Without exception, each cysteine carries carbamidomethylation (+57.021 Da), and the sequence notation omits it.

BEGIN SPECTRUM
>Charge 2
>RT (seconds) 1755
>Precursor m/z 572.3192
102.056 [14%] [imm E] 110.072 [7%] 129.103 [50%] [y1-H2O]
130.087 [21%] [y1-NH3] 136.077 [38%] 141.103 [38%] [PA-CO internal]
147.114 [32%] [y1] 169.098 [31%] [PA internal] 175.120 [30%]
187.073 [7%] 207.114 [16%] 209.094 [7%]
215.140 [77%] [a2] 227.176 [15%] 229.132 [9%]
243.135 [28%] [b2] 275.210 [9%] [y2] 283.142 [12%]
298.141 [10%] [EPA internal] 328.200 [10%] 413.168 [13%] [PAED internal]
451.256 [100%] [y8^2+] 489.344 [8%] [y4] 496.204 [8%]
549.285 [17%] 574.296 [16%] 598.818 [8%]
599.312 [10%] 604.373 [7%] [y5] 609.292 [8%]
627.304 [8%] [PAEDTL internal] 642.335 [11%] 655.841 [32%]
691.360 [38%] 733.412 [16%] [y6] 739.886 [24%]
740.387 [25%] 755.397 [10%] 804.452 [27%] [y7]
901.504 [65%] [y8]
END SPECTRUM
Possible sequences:
- LEPAEDTLKK	99%
PTMs: none; Explained intensity: 61%; Backbone bonds with an ion: 7 of 9; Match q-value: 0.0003; Taxon: Candida albicans; Measured neutral mass: 1142.624 Da; Order taken from the database: L1-E2, T7-L8

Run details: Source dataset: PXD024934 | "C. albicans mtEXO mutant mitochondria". Origin (species): Candida albicans. Sample details: material: isolated mitochondria; extract: FASP trypsin digest. Protein cleavage by trypsin. Fragmentation was carried out by HCD, with LTQ Orbitrap Elite as the instrument.